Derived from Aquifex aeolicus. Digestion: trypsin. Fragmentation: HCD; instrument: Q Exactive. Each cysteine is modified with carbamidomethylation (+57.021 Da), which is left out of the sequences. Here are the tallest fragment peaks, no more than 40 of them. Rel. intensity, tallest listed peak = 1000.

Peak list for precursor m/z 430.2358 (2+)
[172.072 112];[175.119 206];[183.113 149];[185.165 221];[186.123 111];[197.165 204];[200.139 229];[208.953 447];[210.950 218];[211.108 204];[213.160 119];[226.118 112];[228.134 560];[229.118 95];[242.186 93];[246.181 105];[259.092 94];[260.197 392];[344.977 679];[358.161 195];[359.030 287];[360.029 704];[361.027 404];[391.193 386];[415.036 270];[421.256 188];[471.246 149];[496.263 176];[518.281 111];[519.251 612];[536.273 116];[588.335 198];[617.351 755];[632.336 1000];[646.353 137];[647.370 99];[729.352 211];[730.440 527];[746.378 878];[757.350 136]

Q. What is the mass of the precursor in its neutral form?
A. 858.457 Da, i.e. (m/z − 1.00728) × 2.

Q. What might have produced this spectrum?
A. INIQSER
Assignment confidence: 0.99

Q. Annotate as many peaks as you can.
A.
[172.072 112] [n/a];[175.119 206] [y1];[183.113 149] [n/a];[185.165 221] [n/a];[186.123 111] [n/a];[197.165 204] [n/a];[200.139 229] [a2];[208.953 447] [n/a];[210.950 218] [n/a];[211.108 204] [b2-NH3];[213.160 119] [n/a];[226.118 112] [n/a];[228.134 560] [b2];[229.118 95] [n/a];[242.186 93] [n/a];[246.181 105] [n/a];[259.092 94] [n/a];[260.197 392] [n/a];[344.977 679] [n/a];[358.161 195] [n/a];[359.030 287] [n/a];[360.029 704] [n/a];[361.027 404] [n/a];[391.193 386] [y3];[415.036 270] [n/a];[421.256 188] [n/a];[471.246 149] [n/a];[496.263 176] [n/a];[518.281 111] [n/a];[519.251 612] [y4];[536.273 116] [n/a];[588.335 198] [n/a];[617.351 755] [n/a];[632.336 1000] [y5];[646.353 137] [n/a];[647.370 99] [n/a];[729.352 211] [y6-NH3];[730.440 527] [n/a];[746.378 878] [y6];[757.350 136] [n/a]

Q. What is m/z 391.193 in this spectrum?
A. m/z: 391.193 | Ion: y3 | Description: the last 3 residues (SER), charge 1+